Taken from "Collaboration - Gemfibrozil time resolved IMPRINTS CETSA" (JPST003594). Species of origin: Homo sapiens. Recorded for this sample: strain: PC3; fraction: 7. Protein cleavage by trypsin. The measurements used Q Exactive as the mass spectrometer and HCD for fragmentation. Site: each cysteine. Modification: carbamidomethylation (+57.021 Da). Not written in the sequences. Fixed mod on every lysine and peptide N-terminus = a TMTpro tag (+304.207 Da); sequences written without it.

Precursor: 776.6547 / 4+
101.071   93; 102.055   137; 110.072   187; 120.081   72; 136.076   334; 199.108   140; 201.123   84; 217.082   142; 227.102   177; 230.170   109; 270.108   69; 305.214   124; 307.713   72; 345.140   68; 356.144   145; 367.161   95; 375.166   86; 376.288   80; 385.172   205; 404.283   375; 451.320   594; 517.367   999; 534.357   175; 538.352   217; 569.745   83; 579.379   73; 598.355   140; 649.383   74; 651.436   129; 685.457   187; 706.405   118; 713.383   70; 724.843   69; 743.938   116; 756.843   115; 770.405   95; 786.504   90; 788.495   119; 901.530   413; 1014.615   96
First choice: VIPATDLSEQISTAGTEASGTGN(deam)M(ox)K - highly likely
PTMs: deamidation on N23 and oxidation on M24 | Chemical formula: C118[13C]14H221N29[15N]4O49S | Theoretical neutral mass: 3102.5888 Da | Error: +0.3 ppm | Protein match: Glycogen phosphorylase, liver form (PYGL, P06737) | Position in protein: 657-681 | Organism: Homo sapiens | Neutral mass: 3102.590 Da
Ion assignments: Imm-Q (101.071) | Imm-E (102.055) | internal LS (201.123) | internal TD (217.082) | tag ion (305.214) | internal SEQ (345.140) | a1 (376.288) | internal PATD (385.172) | b1 (404.283) | y1 (451.320) | b2 (517.367) | y2-CH4SO (534.357) | y2 (598.355) | y3-CH4SO (649.383) | b4 (685.457) | y4-CH4SO (706.405) | y3 (713.383) | y4 (770.405) | b5 (786.504) | b6 (901.530) | b7 (1014.615)